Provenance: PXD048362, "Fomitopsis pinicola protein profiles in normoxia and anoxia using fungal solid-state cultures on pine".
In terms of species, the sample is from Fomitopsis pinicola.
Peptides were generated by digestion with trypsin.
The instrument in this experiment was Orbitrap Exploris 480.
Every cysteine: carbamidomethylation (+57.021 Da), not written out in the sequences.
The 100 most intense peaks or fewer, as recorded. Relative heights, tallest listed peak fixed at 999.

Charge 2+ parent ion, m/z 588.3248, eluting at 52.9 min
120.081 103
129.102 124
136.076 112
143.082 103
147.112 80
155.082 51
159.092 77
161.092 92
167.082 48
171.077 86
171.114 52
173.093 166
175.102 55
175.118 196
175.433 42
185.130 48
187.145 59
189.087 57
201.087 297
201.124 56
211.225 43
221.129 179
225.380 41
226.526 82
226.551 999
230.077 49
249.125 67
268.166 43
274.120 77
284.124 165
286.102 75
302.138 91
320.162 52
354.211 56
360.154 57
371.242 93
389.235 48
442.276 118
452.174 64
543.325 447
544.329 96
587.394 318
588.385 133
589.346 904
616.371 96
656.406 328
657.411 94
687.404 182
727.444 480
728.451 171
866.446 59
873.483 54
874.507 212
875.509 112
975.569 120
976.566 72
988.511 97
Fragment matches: imm(F) at 120.081, a2+ at 173.093, y1+ at 175.118, AI internal at 185.130, b2+ at 201.087, TF-CO internal at 221.129, TF internal at 249.125, APV internal at 268.166, b3-H2O+ at 284.124, b3+ at 302.138, TFA internal at 320.162, y3-NH3+ at 354.211, y3+ at 371.242, y4+ at 442.276, y5+ at 543.325, y5+ isotope at 544.329, y6+ at 656.406, y6+ isotope at 657.411, y7+ at 727.444, y7+ isotope at 728.451, y8+ at 874.507, y8+ isotope at 875.509, y9+ at 975.569, y9+ isotope at 976.566
Peptide matches:
1. AETFAITAPVR: secure
PTMs: none; Molecular formula: C53H86N14O16; Precursor mass error: +0.4 ppm; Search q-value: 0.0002